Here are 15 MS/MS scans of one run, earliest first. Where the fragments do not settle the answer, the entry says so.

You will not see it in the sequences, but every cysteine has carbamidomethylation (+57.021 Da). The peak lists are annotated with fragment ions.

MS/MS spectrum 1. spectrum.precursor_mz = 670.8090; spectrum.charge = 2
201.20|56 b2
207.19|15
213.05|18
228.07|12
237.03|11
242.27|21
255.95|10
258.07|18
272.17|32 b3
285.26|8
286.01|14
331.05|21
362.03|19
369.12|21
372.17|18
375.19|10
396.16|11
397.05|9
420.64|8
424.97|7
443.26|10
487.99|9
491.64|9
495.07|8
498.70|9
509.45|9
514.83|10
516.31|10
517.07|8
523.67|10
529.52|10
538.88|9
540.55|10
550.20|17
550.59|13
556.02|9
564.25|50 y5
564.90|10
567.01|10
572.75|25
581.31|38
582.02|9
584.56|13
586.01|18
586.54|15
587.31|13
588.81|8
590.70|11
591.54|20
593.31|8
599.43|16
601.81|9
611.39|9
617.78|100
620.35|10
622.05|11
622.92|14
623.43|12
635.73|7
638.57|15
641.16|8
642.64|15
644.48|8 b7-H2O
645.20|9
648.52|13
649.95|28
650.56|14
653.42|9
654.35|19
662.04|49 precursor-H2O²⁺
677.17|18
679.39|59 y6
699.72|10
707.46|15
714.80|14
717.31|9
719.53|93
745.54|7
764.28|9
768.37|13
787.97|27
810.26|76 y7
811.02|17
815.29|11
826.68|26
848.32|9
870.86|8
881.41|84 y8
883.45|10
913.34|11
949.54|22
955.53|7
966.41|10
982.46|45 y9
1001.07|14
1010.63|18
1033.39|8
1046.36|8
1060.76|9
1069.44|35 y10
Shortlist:
  TVASTAMN[+0.9840]SQSSR | confident
Source protein: Chromosome-associated kinesin KIF4 (Kif4, P33174); Protein's organism: Mus musculus; Measured neutral mass: 1339.603 Da

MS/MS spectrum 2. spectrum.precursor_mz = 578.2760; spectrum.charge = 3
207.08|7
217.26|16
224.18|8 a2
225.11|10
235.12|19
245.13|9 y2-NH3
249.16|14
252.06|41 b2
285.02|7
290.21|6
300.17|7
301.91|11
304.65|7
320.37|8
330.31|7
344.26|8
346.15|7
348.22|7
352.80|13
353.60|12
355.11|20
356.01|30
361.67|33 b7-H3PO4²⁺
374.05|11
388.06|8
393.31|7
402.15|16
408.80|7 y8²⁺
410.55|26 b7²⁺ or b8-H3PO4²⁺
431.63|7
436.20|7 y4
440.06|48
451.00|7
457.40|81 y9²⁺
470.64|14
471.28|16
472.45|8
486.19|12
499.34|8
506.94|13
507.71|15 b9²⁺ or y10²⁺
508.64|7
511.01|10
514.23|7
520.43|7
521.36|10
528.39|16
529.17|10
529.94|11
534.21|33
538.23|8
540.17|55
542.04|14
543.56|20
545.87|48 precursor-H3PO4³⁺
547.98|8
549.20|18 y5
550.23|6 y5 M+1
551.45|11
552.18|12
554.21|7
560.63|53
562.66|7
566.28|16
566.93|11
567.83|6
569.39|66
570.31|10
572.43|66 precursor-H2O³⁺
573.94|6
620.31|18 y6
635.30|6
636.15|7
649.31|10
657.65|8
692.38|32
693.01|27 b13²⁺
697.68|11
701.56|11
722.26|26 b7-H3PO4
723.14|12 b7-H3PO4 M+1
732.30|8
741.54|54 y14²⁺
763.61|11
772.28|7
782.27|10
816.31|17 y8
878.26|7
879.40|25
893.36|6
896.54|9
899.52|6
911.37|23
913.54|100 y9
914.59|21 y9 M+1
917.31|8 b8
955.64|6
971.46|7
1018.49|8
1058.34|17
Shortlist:
  NHS[+79.9663]GSRTPPVALSSSR | possible
  NHSGSRT[+79.9663]PPVALSSSR | unlikely
  NHSGS[+79.9663]RTPPVALSSSR | unlikely
These differ only in where the modification sits.
Source protein: Serine/arginine repetitive matrix protein 2 (Srrm2, Q8BTI8); Protein's organism: Mus musculus; Measured neutral mass: 1731.806 Da

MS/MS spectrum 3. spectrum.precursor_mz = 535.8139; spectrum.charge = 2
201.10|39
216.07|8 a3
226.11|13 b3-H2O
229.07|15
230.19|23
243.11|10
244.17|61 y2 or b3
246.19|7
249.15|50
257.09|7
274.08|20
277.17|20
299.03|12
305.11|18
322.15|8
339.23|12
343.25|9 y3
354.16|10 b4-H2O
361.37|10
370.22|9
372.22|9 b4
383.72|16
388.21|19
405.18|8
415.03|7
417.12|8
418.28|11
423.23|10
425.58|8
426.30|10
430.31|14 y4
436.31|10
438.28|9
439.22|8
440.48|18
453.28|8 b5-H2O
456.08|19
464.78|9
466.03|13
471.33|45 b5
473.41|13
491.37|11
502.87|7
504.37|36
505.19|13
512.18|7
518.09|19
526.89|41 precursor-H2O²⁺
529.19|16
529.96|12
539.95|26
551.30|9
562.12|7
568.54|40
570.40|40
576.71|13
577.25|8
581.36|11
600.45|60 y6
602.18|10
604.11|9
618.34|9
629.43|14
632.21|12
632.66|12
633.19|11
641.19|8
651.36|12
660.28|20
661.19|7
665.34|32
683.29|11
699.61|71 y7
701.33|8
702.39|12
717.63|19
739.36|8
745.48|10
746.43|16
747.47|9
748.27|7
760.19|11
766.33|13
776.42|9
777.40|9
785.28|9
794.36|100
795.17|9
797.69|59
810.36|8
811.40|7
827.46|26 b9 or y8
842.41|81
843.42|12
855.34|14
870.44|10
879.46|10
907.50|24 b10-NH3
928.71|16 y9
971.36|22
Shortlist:
  AATQVAVSVPK | confident
Source protein: Eukaryotic translation initiation factor 4 gamma 1 (Eif4g1, Q6NZJ6); Protein's organism: Mus musculus; Measured neutral mass: 1069.613 Da

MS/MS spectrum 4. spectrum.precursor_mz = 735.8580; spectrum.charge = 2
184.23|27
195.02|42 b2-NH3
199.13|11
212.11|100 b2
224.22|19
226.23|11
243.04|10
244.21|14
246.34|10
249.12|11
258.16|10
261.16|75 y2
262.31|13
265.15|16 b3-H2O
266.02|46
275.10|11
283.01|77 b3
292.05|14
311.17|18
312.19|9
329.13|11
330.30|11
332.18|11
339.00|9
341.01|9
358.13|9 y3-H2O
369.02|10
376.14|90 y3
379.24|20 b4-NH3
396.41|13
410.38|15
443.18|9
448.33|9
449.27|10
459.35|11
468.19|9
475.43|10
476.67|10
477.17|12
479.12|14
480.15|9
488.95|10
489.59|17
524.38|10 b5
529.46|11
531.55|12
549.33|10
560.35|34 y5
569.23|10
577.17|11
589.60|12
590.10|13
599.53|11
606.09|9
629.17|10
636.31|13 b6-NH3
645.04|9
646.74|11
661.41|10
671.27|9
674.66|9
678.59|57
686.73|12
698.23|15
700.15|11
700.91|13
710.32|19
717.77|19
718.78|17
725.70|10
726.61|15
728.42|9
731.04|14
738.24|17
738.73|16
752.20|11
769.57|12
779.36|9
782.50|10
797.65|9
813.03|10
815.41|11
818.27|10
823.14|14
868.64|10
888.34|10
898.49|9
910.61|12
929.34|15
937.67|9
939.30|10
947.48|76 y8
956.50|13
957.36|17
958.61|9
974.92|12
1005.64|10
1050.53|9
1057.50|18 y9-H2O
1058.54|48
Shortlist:
  NPALQEEEALN[+0.9840]NK | probable
Source protein: CST complex subunit STN1 (Stn1, Q8K2X3); Protein's organism: Mus musculus; Measured neutral mass: 1469.701 Da

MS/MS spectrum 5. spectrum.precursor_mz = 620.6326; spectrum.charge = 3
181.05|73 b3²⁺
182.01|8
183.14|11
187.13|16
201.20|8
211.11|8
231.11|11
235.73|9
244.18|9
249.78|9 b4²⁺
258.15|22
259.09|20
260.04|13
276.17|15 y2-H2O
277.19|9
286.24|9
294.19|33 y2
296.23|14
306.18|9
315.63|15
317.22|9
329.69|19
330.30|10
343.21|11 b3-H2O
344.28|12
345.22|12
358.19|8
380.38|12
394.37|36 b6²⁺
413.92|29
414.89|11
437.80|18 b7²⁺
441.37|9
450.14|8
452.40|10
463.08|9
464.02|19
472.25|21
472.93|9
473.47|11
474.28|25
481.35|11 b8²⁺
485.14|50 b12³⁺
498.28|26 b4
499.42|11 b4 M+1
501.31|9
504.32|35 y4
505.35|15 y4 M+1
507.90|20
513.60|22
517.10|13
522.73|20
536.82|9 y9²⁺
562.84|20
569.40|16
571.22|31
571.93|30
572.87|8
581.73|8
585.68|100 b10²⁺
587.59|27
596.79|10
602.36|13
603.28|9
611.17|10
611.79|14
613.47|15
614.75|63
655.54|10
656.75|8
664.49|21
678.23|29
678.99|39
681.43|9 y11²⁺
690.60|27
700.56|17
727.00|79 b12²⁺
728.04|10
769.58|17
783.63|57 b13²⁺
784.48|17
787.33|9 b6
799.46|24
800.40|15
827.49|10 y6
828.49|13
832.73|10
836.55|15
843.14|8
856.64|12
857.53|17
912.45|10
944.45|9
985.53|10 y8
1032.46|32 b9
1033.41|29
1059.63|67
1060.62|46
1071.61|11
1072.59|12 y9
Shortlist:
  RGFHCESSAHWPIFK isolated at M+1 | confident
Source protein: Eukaryotic translation initiation factor 3 subunit B (Eif3b, Q8JZQ9); Protein's organism: Mus musculus; Measured neutral mass: 1858.876 Da (M+1 peak)

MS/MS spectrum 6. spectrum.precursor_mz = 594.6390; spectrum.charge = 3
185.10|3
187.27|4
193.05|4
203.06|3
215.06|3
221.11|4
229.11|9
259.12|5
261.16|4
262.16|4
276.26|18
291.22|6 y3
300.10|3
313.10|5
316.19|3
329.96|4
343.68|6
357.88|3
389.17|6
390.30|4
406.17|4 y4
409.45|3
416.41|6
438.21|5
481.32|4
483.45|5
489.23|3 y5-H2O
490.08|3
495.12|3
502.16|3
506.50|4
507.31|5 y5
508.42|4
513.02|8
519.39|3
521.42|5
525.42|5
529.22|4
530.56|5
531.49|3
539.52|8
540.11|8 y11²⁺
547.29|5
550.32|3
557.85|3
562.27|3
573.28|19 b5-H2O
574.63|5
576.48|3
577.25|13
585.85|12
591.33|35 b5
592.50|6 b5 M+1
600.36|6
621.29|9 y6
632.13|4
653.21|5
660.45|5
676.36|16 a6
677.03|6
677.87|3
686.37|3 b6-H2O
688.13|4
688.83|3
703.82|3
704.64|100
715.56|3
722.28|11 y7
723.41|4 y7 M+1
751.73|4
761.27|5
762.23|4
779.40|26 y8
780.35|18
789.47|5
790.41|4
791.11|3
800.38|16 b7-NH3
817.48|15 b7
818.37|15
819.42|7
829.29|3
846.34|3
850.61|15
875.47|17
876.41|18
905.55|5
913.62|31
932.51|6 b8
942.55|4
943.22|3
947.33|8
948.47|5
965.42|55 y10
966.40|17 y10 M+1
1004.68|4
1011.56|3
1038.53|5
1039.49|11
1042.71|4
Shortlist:
  RVYATILN[+0.9840]AGTNTDGSK | confident
Source protein: Fatty acid synthase (Fasn, P19096); Protein's organism: Mus musculus; Measured neutral mass: 1780.895 Da

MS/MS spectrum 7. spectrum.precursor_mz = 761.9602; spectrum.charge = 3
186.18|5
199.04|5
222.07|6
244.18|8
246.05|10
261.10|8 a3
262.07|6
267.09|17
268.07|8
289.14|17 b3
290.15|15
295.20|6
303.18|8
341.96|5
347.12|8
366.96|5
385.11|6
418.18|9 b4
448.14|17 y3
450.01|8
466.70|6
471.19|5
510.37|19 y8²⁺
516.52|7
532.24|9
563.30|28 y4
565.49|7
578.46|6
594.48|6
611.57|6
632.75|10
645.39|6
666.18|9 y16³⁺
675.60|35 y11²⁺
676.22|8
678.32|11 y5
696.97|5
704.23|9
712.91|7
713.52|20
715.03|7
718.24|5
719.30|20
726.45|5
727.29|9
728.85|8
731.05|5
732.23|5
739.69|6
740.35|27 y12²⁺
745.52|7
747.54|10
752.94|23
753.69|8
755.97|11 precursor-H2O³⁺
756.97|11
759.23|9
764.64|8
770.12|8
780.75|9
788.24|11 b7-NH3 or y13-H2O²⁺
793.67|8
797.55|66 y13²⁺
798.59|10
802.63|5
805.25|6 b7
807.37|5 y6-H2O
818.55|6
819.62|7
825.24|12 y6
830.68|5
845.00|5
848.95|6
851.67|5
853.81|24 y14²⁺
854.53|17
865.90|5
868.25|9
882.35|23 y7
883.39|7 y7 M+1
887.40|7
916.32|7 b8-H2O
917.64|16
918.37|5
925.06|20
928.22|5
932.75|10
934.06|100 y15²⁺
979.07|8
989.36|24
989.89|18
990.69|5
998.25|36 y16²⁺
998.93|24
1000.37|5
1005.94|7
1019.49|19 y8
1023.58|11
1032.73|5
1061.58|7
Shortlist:
  AGCECLNESDEHGFDN[+0.9840]CLR | probable
Source protein: Thioredoxin-like protein 1 (Txnl1, Q8CDN6); Protein's organism: Mus musculus; Measured neutral mass: 2282.859 Da

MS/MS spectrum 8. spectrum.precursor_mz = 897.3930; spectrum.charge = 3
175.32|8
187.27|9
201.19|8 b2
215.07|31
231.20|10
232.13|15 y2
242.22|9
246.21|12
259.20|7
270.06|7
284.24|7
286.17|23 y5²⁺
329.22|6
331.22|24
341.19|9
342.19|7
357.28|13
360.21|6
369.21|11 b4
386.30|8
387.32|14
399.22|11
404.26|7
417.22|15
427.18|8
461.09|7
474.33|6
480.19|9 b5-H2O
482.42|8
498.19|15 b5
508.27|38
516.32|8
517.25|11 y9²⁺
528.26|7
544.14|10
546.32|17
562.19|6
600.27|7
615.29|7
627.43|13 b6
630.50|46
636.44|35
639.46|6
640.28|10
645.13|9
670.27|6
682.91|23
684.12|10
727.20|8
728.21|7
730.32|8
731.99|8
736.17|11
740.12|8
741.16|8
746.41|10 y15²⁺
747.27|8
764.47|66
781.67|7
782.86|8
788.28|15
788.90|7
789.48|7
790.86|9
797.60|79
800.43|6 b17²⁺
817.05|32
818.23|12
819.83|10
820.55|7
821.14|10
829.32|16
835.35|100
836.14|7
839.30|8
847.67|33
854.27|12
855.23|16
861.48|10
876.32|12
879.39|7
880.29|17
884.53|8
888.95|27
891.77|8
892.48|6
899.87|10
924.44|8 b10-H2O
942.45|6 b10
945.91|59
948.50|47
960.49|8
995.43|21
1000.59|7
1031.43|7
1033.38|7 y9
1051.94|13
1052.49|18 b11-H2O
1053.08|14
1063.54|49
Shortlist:
  SLPAEEGNSGKKDDGGGGSSCQDHSGR isolated at M+1 | probable
Source protein: G patch domain-containing protein 8 (Gpatch8, A2A6A1); Protein's organism: Mus musculus; Measured neutral mass: 2689.157 Da (M+1 peak)

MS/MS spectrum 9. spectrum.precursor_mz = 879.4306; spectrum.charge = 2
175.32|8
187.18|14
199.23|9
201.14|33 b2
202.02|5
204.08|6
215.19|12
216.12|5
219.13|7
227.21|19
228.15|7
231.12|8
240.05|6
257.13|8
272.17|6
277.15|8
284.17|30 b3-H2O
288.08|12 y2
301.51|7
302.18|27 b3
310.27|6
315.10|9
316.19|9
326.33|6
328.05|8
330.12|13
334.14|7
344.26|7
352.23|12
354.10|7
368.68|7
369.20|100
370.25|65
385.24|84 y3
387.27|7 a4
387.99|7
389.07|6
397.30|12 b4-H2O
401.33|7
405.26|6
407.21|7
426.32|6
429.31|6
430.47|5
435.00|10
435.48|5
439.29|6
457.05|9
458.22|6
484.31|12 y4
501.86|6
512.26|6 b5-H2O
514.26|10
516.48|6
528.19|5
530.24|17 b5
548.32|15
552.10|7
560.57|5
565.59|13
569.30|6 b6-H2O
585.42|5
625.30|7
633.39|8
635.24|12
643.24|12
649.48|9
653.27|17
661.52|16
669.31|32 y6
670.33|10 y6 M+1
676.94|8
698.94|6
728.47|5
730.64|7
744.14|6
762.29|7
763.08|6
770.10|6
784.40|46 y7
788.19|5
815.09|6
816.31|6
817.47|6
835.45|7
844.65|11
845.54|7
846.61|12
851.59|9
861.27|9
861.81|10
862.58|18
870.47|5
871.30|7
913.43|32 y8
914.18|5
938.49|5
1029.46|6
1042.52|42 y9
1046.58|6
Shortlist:
  SLTLDGEEEN[+0.9840]GQVPLR | probable
Source protein: Eukaryotic translation initiation factor 2D (Eif2d, Q61211); Protein's organism: Mus musculus; Measured neutral mass: 1756.847 Da

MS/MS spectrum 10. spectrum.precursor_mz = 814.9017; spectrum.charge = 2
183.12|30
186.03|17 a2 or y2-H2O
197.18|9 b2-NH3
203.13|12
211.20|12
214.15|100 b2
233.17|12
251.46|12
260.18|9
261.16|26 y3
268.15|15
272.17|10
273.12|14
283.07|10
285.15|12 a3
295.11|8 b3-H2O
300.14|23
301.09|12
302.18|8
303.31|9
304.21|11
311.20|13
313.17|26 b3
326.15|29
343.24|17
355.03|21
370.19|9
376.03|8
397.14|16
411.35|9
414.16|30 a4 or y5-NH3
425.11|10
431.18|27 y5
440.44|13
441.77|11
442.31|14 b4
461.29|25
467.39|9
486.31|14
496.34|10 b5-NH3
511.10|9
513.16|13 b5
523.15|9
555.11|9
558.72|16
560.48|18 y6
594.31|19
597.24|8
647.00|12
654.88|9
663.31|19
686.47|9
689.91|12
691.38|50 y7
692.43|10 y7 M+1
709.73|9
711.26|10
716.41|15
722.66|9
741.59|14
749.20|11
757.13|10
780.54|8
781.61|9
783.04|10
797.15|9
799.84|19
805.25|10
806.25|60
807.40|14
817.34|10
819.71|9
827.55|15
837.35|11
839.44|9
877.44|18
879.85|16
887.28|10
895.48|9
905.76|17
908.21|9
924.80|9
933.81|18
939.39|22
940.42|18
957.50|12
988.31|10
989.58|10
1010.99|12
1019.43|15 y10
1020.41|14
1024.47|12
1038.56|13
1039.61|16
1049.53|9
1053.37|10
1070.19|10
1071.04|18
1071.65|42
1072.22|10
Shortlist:
  VNVEAPNVN[+0.9840]MEGLGGK | probable
  VNVEAPN[+0.9840]VNMEGLGGK | unlikely
These differ only in where the modification sits.
Source protein: AHNAK nucleoprotein (Ahnak, E9Q616); Protein's organism: Mus musculus; Measured neutral mass: 1627.789 Da

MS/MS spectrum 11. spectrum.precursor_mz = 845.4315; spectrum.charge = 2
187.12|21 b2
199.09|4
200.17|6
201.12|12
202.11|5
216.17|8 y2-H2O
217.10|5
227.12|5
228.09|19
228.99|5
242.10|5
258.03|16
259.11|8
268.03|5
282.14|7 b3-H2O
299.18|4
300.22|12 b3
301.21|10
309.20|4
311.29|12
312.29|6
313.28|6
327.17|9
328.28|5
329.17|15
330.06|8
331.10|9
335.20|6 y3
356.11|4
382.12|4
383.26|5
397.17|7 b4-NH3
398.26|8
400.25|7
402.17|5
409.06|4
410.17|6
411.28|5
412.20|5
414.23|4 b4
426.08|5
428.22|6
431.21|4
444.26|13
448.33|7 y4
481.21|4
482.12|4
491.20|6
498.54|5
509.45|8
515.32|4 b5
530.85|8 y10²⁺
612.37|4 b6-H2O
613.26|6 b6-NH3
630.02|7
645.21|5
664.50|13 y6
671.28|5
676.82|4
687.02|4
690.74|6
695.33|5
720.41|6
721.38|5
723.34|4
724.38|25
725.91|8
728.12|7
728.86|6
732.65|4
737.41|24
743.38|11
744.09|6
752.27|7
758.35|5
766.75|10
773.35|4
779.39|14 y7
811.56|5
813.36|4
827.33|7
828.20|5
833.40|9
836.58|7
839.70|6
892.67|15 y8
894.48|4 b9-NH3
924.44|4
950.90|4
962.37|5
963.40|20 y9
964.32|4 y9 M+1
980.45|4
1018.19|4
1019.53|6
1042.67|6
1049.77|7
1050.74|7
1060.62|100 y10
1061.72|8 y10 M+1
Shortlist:
  SVLNTDPALDSELTSK | confident
Measured neutral mass: 1688.848 Da

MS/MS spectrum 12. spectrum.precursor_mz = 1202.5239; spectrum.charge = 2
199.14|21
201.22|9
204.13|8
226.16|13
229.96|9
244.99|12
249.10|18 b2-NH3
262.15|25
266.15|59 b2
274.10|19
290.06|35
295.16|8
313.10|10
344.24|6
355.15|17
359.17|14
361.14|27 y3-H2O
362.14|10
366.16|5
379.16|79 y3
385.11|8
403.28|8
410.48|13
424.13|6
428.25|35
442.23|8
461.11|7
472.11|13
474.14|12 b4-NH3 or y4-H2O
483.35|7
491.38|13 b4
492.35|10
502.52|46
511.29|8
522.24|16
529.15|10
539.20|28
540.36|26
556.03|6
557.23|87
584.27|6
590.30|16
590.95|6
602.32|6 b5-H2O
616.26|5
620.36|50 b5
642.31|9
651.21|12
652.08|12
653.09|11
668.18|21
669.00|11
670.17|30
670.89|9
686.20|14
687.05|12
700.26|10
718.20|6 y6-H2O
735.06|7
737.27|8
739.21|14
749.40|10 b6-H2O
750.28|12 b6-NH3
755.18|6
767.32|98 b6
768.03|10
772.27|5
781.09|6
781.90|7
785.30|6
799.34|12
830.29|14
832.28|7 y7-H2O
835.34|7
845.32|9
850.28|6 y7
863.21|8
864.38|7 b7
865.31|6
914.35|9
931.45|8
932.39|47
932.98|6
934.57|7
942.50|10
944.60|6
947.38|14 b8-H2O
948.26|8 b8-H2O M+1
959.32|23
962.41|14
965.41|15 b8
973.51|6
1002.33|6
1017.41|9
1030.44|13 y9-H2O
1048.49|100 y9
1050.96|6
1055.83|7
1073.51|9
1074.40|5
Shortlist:
  HQPQEFPTYVEPTNDEICEA | confident
Measured neutral mass: 2403.033 Da

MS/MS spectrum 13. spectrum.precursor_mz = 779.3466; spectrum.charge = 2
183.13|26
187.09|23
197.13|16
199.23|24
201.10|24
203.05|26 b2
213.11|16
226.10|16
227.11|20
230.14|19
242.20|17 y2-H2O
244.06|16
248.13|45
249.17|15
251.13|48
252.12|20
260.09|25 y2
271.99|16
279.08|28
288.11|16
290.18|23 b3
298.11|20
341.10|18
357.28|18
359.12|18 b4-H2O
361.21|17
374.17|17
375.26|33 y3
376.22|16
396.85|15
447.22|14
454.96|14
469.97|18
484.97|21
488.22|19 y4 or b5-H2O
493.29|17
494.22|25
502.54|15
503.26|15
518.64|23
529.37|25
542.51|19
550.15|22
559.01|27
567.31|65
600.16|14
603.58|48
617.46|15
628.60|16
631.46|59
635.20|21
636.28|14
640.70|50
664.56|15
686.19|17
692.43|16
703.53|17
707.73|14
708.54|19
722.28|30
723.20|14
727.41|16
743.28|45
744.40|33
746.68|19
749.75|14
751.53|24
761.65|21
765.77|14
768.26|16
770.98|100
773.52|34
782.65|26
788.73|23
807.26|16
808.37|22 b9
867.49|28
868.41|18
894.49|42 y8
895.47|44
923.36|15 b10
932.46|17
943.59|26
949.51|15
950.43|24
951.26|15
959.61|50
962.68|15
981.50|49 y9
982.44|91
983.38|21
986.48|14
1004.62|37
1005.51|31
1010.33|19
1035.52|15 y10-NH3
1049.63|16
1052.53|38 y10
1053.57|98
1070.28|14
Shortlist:
  SN[+0.9840]SSEASSGDFLDLK | confident
Source protein: Jupiter microtubule associated homolog 1 (Jpt1, P97825); Protein's organism: Mus musculus; Measured neutral mass: 1556.679 Da

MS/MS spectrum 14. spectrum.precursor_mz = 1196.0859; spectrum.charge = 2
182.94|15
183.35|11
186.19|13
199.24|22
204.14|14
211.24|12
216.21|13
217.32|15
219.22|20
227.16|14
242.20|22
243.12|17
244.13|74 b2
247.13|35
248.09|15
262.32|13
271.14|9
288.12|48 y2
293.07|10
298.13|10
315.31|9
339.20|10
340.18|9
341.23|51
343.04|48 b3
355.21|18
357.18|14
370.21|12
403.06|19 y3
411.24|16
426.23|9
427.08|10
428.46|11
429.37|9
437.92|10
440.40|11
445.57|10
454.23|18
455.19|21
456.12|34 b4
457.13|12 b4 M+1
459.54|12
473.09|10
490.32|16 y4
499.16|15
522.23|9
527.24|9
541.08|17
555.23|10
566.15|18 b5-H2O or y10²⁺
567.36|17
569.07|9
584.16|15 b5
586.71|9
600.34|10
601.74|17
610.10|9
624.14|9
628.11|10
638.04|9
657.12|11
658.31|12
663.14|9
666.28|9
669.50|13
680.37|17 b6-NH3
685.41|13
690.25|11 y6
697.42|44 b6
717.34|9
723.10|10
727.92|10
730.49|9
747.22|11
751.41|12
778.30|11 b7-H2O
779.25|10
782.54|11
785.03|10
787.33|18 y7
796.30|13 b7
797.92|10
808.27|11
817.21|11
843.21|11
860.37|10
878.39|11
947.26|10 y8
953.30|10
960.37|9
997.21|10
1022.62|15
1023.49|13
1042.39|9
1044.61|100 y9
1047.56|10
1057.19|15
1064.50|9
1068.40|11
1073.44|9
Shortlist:
  DQVLQLVYENGSPCPSLSDLR isolated at M+1 | probable
Source protein: Cation-independent mannose-6-phosphate receptor (Igf2r, Q07113); Protein's organism: Mus musculus; Measured neutral mass: 2390.157 Da (M+1 peak)

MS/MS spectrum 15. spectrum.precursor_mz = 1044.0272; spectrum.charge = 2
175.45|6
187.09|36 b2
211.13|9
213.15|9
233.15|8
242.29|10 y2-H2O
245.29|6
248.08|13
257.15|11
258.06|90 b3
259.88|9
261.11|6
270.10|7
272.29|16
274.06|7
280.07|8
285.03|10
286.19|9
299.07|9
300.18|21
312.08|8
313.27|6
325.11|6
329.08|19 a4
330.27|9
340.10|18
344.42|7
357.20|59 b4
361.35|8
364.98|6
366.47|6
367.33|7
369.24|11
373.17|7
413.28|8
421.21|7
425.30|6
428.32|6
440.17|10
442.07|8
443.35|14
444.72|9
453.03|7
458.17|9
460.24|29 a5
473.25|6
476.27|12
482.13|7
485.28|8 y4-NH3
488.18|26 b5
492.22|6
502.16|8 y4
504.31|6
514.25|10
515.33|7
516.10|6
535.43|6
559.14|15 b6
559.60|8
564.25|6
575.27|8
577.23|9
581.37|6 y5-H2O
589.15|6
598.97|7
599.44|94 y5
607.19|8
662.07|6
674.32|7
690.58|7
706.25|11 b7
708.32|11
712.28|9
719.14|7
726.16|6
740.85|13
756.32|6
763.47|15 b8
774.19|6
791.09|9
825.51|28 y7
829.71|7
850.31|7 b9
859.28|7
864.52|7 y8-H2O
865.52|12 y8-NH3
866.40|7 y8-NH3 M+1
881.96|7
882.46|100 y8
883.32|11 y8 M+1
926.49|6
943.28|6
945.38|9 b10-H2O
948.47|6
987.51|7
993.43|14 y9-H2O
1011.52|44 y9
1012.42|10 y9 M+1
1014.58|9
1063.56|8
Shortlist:
  DAAVMAFGSILEGPEPNQLK | confident
Source protein: Importin subunit beta-1 (Kpnb1, P70168); Protein's organism: Mus musculus; Measured neutral mass: 2086.040 Da

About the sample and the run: The analysed material came from Mus musculus. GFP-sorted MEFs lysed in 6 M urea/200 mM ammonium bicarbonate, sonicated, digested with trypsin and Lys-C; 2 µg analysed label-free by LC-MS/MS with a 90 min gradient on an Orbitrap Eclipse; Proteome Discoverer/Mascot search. The sample: material: oncogene-expressing (E1A, HRas G12V) mouse embryonic fibroblasts; genotype: control shRNA (Renilla); medium: DMEM with 10% FBS. The protease here was trypsin. Tandem mass spectra were obtained on Orbitrap Eclipse by means of HCD fragmentation. Expect fragment mass errors of up to 0.5 m/z.